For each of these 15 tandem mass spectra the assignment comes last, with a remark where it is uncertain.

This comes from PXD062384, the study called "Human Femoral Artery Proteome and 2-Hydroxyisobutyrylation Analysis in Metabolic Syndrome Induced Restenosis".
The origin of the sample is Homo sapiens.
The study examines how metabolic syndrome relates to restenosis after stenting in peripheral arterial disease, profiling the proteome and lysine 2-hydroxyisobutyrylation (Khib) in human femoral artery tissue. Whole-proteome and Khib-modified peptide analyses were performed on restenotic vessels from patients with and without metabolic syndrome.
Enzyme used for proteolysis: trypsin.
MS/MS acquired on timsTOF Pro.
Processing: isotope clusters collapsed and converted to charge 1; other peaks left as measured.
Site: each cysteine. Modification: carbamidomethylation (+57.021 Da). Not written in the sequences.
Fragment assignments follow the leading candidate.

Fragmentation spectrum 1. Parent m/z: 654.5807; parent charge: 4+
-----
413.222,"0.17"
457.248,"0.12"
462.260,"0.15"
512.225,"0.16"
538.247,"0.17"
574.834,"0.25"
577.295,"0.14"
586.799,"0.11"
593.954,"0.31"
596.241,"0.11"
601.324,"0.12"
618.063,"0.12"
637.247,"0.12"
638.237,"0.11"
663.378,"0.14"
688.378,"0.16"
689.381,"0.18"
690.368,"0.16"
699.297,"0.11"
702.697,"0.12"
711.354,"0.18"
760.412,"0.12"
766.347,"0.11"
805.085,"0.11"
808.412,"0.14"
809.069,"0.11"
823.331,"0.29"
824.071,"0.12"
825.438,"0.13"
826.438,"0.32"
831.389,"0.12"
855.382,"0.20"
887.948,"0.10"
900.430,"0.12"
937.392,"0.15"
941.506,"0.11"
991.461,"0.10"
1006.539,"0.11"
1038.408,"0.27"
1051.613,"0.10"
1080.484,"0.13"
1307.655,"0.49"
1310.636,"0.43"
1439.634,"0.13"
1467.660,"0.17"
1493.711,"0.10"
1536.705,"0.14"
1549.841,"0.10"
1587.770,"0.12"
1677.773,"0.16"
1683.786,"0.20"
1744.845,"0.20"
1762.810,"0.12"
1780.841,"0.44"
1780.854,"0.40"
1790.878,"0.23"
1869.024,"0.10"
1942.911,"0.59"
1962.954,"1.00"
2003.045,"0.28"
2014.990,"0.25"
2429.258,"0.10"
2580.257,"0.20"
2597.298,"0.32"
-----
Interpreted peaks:
- 413.222: y7++
- 512.225: b4
- 574.834: y10++
- 688.378: y6
- 808.412: y7-NH3
- 825.438: y7
- 887.948: y15-H2O++
- 1051.613: y9
- 1467.660: b12
- 1677.773: b14
- 1790.878: b15
- 2003.045: y17
- 2014.990: b17
- 2429.258: y21
Ranked matches:
- WSTHTPLDEERDPLLHSFGHLK - 90%
Bond coverage: 9 of 21
From protein: Golgi-specific brefeldin A-resistance guanine nucleotide exchange factor 1 (GBF1, Q92538)
Position in protein: 26-47
Organism: Homo sapiens

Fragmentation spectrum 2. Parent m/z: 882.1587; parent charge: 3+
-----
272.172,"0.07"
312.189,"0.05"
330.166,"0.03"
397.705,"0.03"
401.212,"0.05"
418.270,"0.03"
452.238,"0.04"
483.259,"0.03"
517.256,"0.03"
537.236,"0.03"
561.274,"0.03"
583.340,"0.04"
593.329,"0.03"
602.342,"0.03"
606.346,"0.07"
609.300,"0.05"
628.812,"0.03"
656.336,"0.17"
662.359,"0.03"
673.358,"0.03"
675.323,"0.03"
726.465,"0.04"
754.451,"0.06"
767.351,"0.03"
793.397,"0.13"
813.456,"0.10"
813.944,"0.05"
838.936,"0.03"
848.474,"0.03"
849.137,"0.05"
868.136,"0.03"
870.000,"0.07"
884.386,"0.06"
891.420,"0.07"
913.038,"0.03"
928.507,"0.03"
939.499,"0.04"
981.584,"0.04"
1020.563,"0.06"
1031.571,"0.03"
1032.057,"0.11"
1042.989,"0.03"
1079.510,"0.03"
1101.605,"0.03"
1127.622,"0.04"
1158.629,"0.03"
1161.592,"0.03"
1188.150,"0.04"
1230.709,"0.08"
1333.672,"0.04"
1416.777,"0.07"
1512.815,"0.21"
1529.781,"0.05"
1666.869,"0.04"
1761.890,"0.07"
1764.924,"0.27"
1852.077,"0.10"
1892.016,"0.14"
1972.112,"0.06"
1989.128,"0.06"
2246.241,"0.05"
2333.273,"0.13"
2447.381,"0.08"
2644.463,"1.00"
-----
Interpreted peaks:
- 272.172: y2
- 312.189: b3
- 401.212: y3
- 583.340: b6
- 606.346: b12-H2O++
- 656.336: y6
- 793.397: y7
- 813.456: b16++
- 848.474: y24+++
- 870.000: b17++
- 1031.571: y19++
- 1158.629: y22-NH3++
- 1512.815: b15
- 1666.869: y15
- 1852.077: b18
- 1892.016: y17
- 1972.112: b19-NH3
- 1989.128: b19
- 2246.241: y21
- 2333.273: y22
- 2644.463: precursor
Ranked matches:
- TPLSALGLKPHNPADILLHPTGEPR - 99%
Bond coverage: 13 of 24
From protein: Tensin-1 (TNS1, Q9HBL0)
Position in protein: 1103-1127
Organism: Homo sapiens

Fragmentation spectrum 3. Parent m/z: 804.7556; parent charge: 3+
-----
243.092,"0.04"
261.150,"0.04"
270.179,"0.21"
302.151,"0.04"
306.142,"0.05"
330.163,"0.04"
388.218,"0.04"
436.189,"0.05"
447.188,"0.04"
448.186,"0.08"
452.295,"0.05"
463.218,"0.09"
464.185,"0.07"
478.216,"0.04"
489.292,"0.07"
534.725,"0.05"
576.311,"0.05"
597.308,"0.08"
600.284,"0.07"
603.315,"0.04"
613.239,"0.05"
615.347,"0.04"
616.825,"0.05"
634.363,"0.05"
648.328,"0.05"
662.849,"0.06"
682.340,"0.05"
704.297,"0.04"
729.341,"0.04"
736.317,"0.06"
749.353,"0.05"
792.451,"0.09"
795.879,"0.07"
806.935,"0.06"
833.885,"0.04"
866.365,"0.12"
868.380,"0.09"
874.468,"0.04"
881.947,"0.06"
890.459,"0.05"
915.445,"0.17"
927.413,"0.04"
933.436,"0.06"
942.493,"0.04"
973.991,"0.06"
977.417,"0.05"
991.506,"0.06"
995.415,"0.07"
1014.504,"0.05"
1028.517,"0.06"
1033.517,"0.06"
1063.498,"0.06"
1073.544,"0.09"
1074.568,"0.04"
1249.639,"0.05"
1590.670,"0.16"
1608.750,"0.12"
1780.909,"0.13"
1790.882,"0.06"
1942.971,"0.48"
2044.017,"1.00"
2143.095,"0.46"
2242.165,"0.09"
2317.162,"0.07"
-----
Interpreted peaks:
- 270.179: b3
- 452.295: b5-H2O
- 576.311: y5
- 603.315: y10-NH3++
- 615.347: b6-H2O
- 881.947: y15-NH3++
- 890.459: y15++
- 1942.971: y16
- 2044.017: y17
- 2143.095: y18
- 2242.165: y19
Ranked matches:
- VAVVTYNNEVTTEIRFADSKR - 90%
Bond coverage: 6 of 20
From protein: Collagen alpha-3(VI) chain (COL6A3, P12111)
Position in protein: 2445-2465
Organism: Homo sapiens

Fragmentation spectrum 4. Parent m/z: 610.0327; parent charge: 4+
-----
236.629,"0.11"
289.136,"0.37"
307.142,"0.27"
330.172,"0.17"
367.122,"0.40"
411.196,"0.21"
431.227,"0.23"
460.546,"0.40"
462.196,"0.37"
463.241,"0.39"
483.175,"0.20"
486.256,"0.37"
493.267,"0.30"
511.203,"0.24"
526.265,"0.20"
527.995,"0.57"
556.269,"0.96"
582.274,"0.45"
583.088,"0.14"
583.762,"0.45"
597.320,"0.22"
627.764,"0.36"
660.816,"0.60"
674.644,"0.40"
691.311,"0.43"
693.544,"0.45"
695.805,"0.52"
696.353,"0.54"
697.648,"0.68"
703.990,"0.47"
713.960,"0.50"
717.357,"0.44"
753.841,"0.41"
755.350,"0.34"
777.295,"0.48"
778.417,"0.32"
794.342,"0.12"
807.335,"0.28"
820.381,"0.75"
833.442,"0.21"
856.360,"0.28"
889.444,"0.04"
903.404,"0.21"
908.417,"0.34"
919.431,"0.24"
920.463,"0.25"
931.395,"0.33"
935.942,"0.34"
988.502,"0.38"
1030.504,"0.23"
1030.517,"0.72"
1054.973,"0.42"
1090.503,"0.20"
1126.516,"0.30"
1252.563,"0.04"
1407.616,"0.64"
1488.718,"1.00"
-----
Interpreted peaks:
- 289.136: y2-H2O
- 307.142: y2
- 330.172: b3
- 463.241: y4
- 556.269: internal PHSHP
- 696.353: y12++
- 794.342: b7-H2O
- 820.381: y7
- 919.431: b16++
- 931.395: b8-H2O
- 1030.517: y9
- 1252.563: b11-H2O
- 1407.616: b12
- 1488.718: y13
Ranked matches:
- ESLSHEEHPHSHPLYGHGVCK - 90%
Bond coverage: 8 of 20
From protein: Forkhead box protein P1 (FOXP1, Q9H334)
Position in protein: 289-309
Organism: Homo sapiens

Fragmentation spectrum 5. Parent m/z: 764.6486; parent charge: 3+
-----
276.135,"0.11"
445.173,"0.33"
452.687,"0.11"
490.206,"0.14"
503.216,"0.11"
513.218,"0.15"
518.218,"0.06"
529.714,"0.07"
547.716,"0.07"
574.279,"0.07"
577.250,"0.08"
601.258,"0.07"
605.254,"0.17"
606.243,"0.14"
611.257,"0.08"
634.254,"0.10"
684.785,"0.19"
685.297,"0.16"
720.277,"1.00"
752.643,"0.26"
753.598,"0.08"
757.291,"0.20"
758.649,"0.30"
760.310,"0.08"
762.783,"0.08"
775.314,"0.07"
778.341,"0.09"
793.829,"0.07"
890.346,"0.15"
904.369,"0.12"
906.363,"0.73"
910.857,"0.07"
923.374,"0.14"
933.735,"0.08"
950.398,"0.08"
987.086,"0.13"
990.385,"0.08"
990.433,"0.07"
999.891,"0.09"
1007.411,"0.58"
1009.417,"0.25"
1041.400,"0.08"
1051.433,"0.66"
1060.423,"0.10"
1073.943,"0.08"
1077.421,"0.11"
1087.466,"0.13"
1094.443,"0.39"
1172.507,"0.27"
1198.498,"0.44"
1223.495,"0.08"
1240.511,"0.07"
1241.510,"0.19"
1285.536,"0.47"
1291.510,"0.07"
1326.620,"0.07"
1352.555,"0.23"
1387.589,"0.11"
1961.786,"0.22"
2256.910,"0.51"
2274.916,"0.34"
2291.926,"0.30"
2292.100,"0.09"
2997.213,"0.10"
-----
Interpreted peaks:
- 276.135: internal QF
- 445.173: y7-NH3++
- 452.687: b8-H2O++
- 605.254: y5
- 684.785: b12-NH3++
- 685.297: y11++
- 720.277: y6
- 758.649: precursor-NH3+++
- 904.369: b8-H2O
- 906.363: y7
- 990.385: y8-NH3
- 1007.411: y8
- 1077.421: y9-NH3
- 1094.443: y9
- 1223.495: y10-H2O
- 1241.510: y10
- 1352.555: y11-NH3
Ranked matches:
- FFTSHNGMQFSTWDNDNDK at M+1 - 90%
Bond coverage: 7 of 18

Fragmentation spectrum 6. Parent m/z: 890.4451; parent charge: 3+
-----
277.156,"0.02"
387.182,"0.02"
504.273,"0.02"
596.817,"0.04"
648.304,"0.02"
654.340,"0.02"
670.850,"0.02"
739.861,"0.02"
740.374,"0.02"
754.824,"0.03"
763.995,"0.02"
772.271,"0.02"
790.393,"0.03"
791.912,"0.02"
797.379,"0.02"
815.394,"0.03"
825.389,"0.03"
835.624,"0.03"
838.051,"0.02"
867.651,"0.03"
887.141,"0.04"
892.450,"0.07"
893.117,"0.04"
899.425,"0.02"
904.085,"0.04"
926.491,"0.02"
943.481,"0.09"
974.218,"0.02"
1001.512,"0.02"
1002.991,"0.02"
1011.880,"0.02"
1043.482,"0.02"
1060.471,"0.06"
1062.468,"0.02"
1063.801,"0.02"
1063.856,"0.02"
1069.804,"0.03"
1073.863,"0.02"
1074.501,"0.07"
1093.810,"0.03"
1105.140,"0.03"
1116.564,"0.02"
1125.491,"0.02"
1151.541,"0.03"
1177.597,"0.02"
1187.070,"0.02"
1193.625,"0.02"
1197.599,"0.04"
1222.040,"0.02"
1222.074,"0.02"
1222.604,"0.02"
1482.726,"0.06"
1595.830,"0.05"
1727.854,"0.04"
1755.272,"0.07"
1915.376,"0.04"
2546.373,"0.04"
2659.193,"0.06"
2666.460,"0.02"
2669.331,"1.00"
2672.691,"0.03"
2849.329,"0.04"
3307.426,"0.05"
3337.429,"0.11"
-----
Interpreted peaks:
- 387.182: y3-H2O
- 504.273: y4
- 739.861: y12++
- 926.491: b8
- 943.481: y8
- 1074.501: y9
- 1197.599: b20++
- 1222.074: y20++
- 1482.726: b12
- 1595.830: b13
- 2669.331: precursor
Ranked matches:
- LLAAHCFIQHQYLMPENVVEEK - 90%
Bond coverage: 8 of 21
From protein: Nuclear receptor-binding protein 2 (NRBP2, Q9NSY0)
Position in protein: 314-335
Organism: Homo sapiens

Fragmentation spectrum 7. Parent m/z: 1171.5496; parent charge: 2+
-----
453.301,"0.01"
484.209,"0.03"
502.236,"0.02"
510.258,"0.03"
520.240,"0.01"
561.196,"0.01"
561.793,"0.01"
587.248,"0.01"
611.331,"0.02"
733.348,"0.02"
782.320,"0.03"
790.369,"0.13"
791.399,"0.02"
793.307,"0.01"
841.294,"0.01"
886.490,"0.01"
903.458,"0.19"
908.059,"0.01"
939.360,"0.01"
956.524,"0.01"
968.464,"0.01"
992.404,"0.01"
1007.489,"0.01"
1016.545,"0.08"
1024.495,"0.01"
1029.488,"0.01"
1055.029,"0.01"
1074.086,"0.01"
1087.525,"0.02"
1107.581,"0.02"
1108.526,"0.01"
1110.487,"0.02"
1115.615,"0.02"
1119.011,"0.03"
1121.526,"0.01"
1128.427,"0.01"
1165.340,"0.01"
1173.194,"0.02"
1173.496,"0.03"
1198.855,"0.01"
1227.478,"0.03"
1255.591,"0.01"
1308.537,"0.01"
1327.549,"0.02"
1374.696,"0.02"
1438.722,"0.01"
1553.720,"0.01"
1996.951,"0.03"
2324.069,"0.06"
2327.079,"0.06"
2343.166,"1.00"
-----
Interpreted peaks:
- 520.240: b5-H2O
- 733.348: y8
- 782.320: b7
- 790.369: y9
- 903.458: y10
- 1016.545: y11
- 1115.615: y12
- 1119.011: y22-H2O++
- 1128.427: b10
- 1227.478: b11
- 1308.537: b12-H2O
- 1374.696: y14
Ranked matches:
- SSLSYEDADCVVIIGGASNEAGK - 90%
Bond coverage: 8 of 22
From protein: Macrophage mannose receptor 1 (MRC1, P22897)
Position in protein: 1043-1065
Organism: Homo sapiens

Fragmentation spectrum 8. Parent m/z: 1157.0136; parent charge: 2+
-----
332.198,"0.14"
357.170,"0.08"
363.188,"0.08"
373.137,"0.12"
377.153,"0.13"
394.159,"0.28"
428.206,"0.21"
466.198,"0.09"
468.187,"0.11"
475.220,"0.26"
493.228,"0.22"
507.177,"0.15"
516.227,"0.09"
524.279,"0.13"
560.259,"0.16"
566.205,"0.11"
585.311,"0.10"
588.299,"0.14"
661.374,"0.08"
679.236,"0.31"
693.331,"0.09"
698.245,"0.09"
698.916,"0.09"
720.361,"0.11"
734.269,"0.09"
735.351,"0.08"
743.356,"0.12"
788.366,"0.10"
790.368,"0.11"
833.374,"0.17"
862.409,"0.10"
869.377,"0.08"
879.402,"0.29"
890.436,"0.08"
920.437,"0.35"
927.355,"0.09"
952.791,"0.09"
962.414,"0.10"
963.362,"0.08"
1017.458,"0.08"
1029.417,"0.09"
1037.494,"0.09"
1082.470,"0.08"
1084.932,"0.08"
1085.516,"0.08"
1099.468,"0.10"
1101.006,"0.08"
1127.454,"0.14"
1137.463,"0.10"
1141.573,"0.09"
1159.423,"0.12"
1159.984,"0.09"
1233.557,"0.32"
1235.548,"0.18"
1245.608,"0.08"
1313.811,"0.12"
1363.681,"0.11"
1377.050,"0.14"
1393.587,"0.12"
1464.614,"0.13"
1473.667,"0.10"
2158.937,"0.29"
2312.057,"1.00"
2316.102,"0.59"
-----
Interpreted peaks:
- 394.159: b3
- 466.198: y3
- 475.220: b4-H2O
- 493.228: b4
- 588.299: b5-H2O
- 720.361: b6
- 879.402: y6
- 920.437: b8
- 1233.557: y10
- 1393.587: y11
- 1464.614: y12
Ranked matches:
- EYTVINEACPGAEWNIMCR - 90%
Bond coverage: 8 of 18
From protein: Inactive serine protease PAMR1 (PAMR1, Q6UXH9)
Position in protein: 25-43
Organism: Homo sapiens

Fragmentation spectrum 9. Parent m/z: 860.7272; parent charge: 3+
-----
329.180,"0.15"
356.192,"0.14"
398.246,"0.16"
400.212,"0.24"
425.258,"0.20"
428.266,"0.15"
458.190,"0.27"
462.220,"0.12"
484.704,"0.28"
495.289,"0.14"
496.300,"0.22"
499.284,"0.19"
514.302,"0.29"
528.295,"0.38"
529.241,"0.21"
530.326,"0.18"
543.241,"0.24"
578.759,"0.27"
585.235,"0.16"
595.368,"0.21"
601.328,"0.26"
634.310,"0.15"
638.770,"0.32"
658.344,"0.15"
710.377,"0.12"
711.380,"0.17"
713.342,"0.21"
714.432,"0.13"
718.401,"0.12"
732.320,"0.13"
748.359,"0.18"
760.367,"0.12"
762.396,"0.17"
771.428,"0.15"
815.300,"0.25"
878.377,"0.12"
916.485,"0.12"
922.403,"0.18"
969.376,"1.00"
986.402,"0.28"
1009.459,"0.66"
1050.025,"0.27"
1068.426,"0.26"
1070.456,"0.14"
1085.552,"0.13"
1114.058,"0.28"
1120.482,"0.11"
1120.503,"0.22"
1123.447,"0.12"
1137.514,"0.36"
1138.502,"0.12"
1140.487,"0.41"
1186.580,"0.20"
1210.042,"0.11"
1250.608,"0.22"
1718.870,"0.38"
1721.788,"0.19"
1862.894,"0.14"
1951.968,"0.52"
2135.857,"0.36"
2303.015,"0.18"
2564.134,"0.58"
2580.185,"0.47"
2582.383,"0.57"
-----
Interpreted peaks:
- 329.180: internal SLQ
- 458.190: b8++
- 484.704: b9-H2O++
- 528.295: y4
- 543.241: b10++
- 578.759: b11++
- 585.235: b5
- 748.359: y13++
- 762.396: y6
- 969.376: b9-NH3
- 986.402: b9
- 1009.459: y8
- 1068.426: b10-NH3
- 1120.482: y9-NH3
- 1137.514: y9
- 1138.502: b11-H2O
- 1250.608: y10
- 1862.894: y17-H2O
- 2303.015: b21
Ranked matches:
- QTMSHDSQAVASSLQSCFSHLMK - 99%
Bond coverage: 11 of 22
From protein: Mannose-6-phosphate isomerase (MPI, P34949)
Position in protein: 181-203
Organism: Homo sapiens

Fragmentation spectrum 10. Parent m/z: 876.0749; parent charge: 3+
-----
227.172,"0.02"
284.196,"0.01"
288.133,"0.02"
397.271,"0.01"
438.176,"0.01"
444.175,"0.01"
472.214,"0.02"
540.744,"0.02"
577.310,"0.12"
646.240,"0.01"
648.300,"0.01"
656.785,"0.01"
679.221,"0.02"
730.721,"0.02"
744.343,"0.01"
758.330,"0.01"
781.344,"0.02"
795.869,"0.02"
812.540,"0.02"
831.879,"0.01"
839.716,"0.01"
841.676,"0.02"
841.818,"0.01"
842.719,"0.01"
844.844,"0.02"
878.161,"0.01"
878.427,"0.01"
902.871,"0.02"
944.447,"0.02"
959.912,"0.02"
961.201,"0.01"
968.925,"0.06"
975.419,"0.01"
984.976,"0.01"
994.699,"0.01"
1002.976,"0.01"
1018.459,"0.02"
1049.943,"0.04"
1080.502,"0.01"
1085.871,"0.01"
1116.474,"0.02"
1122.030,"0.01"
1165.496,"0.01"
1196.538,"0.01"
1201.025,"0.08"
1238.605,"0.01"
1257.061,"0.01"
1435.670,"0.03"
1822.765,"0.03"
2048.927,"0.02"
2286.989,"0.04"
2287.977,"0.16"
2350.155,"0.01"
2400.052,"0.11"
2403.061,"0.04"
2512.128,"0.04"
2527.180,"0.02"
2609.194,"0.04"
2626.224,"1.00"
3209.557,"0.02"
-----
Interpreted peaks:
- 227.172: b2
- 472.214: y9++
- 540.744: y10++
- 577.310: y5
- 795.869: y14++
- 902.871: y16-NH3++
- 959.912: y17-NH3++
- 1049.943: y18++
- 1080.502: y10
- 1257.061: y22++
- 1435.670: y13-H2O
- 2286.989: y20
- 2400.052: y21
Ranked matches:
- ILIGMYNCAHEMLHGHGDPSFAR - 90%
Bond coverage: 8 of 22
From protein: Nck-associated protein 1-like (NCKAP1L, P55160)
Position in protein: 153-175
Organism: Homo sapiens

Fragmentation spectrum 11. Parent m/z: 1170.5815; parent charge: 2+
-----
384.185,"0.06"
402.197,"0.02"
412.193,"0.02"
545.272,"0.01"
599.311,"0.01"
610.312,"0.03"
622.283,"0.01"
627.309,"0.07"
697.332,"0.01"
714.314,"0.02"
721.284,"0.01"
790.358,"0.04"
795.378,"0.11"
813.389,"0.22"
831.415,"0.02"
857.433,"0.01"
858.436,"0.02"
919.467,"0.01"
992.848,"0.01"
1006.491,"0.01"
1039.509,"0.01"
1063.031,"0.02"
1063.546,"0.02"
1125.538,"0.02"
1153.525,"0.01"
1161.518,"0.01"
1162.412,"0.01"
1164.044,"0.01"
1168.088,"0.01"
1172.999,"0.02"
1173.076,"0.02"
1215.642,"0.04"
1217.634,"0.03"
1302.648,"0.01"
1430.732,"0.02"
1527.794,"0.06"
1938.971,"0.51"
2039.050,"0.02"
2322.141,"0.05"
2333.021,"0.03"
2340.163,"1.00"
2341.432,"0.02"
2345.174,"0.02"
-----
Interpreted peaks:
- 384.185: b4-H2O
- 402.197: b4
- 599.311: y12-H2O++
- 627.309: b7
- 795.378: b8-H2O
- 813.389: b8
- 857.433: y17++
- 1063.031: y22++
- 1125.538: b12
- 1215.642: y12
- 1302.648: y13
- 1430.732: y15
- 1527.794: y16
- 1938.971: y20
- 2340.163: precursor
Ranked matches:
- SQSVPGAWPGASPLSSQPLSGSSR - 90%
Bond coverage: 7 of 23
From protein: Tensin-1 (TNS1, Q9HBL0)
Position in protein: 856-879
Organism: Homo sapiens

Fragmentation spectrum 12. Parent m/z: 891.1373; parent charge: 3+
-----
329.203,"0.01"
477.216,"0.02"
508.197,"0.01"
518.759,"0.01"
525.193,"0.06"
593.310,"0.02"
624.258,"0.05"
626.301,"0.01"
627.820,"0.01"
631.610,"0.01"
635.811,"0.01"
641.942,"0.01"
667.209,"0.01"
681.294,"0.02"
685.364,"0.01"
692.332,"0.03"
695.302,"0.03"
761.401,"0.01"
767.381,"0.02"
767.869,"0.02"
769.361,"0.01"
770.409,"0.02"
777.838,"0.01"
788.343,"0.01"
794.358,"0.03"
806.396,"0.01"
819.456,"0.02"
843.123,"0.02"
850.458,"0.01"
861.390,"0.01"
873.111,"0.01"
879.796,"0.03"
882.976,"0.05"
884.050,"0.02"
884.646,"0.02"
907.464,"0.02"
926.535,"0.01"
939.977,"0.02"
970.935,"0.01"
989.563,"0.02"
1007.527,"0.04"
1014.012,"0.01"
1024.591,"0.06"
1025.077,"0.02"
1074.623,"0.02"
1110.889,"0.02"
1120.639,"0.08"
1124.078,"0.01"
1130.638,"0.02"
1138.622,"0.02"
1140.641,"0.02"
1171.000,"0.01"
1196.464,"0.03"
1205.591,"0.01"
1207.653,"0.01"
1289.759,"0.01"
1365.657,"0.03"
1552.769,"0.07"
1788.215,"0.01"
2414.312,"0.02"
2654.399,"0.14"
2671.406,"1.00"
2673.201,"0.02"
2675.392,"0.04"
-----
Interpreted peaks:
- 525.193: b4
- 624.258: b5
- 626.301: b12-H2O++
- 692.332: b13++
- 695.302: b6
- 761.401: y14-H2O++
- 767.381: b15-H2O++
- 767.869: b15-NH3++
- 770.409: y14++
- 794.358: b7
- 882.976: y17++
- 907.464: b8
- 926.535: y8
- 1024.591: y20++
- 1120.639: y10
- 1124.078: b22++
- 1138.622: y22++
- 1365.657: b13-H2O
Ranked matches:
- EEHEVAVLGAPHNPAPPTSTVIHIR - 90%
Bond coverage: 11 of 24
From protein: Interferon-induced transmembrane protein 3 (IFITM3, Q01628)
Position in protein: 25-49
Organism: Homo sapiens

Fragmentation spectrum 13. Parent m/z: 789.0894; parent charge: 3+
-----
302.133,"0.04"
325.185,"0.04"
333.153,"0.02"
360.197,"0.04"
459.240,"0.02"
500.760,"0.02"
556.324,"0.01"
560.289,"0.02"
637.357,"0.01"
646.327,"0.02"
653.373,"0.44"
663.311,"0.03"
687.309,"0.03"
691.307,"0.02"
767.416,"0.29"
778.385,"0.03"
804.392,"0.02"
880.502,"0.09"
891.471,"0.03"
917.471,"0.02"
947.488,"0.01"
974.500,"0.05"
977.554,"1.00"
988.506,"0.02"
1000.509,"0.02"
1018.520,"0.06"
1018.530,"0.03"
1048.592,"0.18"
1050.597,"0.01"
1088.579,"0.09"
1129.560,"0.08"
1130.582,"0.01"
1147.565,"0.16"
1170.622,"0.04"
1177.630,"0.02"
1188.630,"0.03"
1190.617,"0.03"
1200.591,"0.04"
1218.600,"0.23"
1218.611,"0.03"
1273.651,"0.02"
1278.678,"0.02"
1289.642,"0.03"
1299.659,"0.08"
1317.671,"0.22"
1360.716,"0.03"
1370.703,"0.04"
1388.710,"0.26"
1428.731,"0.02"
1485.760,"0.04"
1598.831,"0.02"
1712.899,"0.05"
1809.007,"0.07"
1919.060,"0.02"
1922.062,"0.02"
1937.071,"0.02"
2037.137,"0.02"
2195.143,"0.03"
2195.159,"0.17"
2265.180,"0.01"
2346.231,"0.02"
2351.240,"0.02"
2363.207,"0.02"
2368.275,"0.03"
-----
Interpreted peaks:
- 637.357: y11-NH3++
- 977.554: y8
- 1048.592: y9
- 1170.622: b10-H2O
- 1177.630: y10
- 1188.630: b10
- 1299.659: b11-H2O
- 1317.671: b11
- 1360.716: a12
- 1370.703: b12-H2O
- 1388.710: b12
Ranked matches:
- KEM[+15.9949]ELVLSELEAAQRYLAQK - 60%

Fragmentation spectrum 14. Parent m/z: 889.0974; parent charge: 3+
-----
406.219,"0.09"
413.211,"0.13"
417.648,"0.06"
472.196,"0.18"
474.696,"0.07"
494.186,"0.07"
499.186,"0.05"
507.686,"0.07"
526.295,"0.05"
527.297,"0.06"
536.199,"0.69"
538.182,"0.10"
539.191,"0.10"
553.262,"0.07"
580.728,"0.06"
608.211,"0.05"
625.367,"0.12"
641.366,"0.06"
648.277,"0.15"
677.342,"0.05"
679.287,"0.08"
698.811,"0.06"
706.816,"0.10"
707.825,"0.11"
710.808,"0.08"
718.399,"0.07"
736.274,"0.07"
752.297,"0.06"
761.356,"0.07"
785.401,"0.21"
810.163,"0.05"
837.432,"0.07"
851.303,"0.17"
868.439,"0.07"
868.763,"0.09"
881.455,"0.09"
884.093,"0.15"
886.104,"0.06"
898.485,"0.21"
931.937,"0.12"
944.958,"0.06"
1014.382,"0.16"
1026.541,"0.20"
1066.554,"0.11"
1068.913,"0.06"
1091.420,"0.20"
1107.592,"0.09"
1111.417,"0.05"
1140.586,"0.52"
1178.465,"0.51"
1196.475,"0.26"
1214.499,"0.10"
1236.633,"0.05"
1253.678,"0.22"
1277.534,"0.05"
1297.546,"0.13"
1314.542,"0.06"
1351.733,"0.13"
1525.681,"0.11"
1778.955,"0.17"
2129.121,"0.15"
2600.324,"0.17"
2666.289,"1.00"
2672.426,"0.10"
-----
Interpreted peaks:
- 1140.586: y9
- 1236.633: y10-NH3
- 1253.678: y10
- 1525.681: b13
Ranked matches:
- AFYCSSNLIQNNIVHAEEKHYK - 60%

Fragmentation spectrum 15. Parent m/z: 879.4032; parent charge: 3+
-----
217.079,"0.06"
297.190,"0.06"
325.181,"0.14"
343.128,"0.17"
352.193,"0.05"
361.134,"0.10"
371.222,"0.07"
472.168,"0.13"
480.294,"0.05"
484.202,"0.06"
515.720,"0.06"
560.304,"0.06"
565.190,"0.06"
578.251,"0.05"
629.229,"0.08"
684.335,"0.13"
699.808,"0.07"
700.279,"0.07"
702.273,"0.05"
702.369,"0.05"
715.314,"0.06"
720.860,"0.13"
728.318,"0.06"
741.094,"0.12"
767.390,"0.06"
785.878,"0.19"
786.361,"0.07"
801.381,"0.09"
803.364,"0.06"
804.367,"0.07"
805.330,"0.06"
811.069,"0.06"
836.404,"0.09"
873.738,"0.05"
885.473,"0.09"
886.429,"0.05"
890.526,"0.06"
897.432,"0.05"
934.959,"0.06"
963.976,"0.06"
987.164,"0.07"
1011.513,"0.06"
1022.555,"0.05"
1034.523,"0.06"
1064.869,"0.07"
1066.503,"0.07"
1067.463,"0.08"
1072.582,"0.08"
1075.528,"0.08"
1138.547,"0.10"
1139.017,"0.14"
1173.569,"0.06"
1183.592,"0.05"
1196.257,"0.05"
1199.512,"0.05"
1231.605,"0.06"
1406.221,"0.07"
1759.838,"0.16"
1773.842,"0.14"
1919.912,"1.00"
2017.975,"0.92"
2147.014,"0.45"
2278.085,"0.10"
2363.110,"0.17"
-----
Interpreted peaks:
- 343.128: b4-H2O
- 361.134: b4
- 472.168: b5-H2O
- 484.202: internal SVCH
- 684.335: y11++
- 700.279: b7-H2O
- 873.738: precursor-NH3+++
- 886.429: y15++
- 1067.463: b10
- 1138.547: y19++
- 2017.975: y17
- 2147.014: y18
- 2363.110: y20
Ranked matches:
- DSASEEVFTTMASVCHTLMVQHR - 90%
Bond coverage: 7 of 22
From protein: Ubiquitin-protein ligase E3C (UBE3C, Q15386)
Position in protein: 415-437
Organism: Homo sapiens